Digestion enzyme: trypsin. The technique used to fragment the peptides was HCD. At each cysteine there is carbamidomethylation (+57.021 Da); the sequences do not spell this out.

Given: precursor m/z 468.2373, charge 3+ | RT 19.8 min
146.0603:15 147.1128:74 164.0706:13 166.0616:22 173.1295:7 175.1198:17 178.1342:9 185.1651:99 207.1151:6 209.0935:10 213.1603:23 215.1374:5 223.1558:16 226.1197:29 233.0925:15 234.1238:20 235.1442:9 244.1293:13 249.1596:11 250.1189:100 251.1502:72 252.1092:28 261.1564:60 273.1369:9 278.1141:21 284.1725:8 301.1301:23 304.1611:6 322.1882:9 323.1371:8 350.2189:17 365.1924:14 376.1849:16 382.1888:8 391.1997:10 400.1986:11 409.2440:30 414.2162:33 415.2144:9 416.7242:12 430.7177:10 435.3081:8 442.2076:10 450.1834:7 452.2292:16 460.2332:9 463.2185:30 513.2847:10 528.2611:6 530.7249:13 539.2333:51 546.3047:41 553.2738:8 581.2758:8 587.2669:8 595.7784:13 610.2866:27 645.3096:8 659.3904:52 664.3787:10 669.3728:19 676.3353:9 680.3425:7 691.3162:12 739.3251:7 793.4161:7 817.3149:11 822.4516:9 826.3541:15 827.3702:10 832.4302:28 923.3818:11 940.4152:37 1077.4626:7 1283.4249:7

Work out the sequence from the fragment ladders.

The precursor at m/z 468.2373 with charge 3+ has a neutral mass of 1401.690 Da.

y series (read from the C-terminus; start 19.018, water plus a proton):
y1 147.1128: +128.0950 = K
y2 261.1564: +114.0436 = N
y3 376.1849: +115.0285 = D
y4 463.2185: +87.0336 = S
y5 610.2866: +147.0681 = F
y6 739.3251: +129.0385 = E
y7 826.3541: +87.0290 = S
y8 940.4152: +114.0611 = N
y9 1077.4626: +137.0474 = H
MH+ - last y ion: 325.23 = an unassigned stretch

Stepping through the b ions from the N-terminus, beginning from a proton (1.007):
b2 213.1603: +212.1530 = a mass that would fit L/I + V
b? 664.3787: +451.2184 = an unassigned stretch
b? 793.4161: +129.0374 = E

From b 213.1603, y 1077.4626 and the neutral mass: 113.08 = L/I

So far the sequence reads {212.1530}LHNSEFSDNK, with masses in place of the unread parts. Read L as L or I.

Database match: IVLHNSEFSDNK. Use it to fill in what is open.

212.1530 Da is IV, whose residues add up to 212.152.
Whole peptide: calculated 1401.689 Da, measured 1401.690.

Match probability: 0.99
What each peak is:
y1 147.1128
a2 185.1651
b2 213.1603
y2-NH3 244.1293
y2 261.1564
int. VLH 350.2189
int. LHN 365.1924
y3 376.1849
int. LHNS 452.2292
y4 463.2185
y9-NH3++ 530.7249
y9++ 539.2333
y10-NH3++ 587.2669
y10++ 595.7784
y5 610.2866
y11++ 645.3096
b6 664.3787
y6 739.3251
b7 793.4161
y7 826.3541
y8-NH3 923.3818
y8 940.4152
y9 1077.4626
Likely also present: NYLHYVK (2+, m/z 468.75): b2 278.1141, b3 391.1997, y3 409.2440, b4 528.2611, y4 546.3047, y5 659.3904, y6 822.4516